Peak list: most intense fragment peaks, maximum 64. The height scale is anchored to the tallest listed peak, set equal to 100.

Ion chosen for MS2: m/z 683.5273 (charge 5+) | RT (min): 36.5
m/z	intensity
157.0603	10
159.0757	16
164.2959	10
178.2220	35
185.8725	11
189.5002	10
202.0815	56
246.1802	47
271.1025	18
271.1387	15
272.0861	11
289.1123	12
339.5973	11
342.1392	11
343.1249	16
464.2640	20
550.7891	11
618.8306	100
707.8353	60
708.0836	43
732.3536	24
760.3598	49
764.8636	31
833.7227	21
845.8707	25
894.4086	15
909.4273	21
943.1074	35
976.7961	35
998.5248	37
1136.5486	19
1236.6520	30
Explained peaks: {"618.83": "y11(2+)", "202.08": "b2", "246.18": "y2", "943.11": "y24(3+)", "1236.65": "y11", "909.43": "y23(3+)", "464.26": "y8(2+)", "271.10": "b3-18", "159.08": "int(SA)", "343.12": "b4-17", "289.11": "b3", "272.09": "b3-17", "342.14": "b4-18"}
Proposed peptide: SNSAQVTDIEQNKTDFM(+15.99)HDPPDADRLPEVK (tentative, 60%)
Neutral mass: 3412.600 Da

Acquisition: Sample: Mycolicibacterium smegmatis. Sample conditions: material: cells; genotype: wild type (untagged); time: stationary phase (24 h); medium: Middlebrook 7H9 with 0.2% glycerol and 0.05% Tween 80; extract: anti-FLAG immunoprecipitation eluate. Proteins were proteolysed with trypsin. Instrument = Orbitrap Fusion Lumos; fragmentation = HCD.